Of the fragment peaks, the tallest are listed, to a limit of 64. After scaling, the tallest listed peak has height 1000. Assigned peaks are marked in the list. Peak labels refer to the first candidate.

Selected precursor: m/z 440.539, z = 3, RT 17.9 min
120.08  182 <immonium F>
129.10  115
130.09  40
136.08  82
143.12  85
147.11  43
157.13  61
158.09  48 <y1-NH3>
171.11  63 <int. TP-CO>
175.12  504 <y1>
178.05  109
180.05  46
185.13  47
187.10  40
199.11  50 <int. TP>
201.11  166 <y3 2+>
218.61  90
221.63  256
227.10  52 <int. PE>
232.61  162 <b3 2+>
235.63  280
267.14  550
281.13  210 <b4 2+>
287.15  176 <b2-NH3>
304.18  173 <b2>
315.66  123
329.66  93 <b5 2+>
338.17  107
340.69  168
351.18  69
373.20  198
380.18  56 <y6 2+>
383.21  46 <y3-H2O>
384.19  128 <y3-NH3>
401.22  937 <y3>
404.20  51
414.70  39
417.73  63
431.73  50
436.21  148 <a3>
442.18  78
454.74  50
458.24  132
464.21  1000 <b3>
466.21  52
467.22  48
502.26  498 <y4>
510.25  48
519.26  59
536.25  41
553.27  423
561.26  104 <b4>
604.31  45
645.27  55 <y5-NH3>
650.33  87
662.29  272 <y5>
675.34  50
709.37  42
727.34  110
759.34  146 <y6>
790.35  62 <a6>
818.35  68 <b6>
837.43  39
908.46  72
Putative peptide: FRC[Carbamidomethyl]PPC[Carbamidomethyl]TPER [very strong]
Modifications: carbamidomethylation on C3 and carbamidomethylation on C6; Molecular formula: C55H86N18O16S2; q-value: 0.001; Taxon: Homo sapiens; Neutral mass: 1318.595 Da

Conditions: The sample analysed here came from Homo sapiens. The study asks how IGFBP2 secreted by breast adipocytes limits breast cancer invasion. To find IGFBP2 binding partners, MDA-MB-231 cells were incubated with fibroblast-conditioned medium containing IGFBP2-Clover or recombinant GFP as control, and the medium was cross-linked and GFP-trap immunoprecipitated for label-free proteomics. The proteins underwent trypsin digestion. Run on Q Exactive HF, fragmented with HCD.